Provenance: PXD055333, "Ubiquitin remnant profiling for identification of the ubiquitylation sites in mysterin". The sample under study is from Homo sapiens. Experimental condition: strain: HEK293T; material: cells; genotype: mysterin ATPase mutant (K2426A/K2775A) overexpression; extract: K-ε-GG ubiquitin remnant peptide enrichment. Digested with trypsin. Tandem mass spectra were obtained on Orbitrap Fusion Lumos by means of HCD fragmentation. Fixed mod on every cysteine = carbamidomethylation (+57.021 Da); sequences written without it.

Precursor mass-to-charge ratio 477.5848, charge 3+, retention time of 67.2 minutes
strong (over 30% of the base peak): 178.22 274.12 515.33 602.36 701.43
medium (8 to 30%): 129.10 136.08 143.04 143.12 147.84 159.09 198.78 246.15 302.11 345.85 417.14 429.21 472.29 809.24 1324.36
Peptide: DWDAK[GG]VSGGILR
Confidence: 0.99
Not ruled out: n/a
Mods: a diglycine remnant of ubiquitin on K5 | Formula: C62H99N19O20 | Calculated mass: 1429.7314 Da | Matched intensity: 56% | Cleavages seen: 6 of 11 | Protein match: Egl nine homolog 1 (EGLN1, Q9GZT9) | Protein positions: 333-344 | Species: Homo sapiens | Observed mass: 1429.733 Da | Order taken from the database: D1-W2, G8-R12
Fragment ions: 159.09: imm W, 274.12: a2+, 302.11: b2+, 417.14: b3+, 429.21: int(DAK[GG]), 472.29: y8++, 515.33: y5+, 602.36: y6+, 701.43: y7+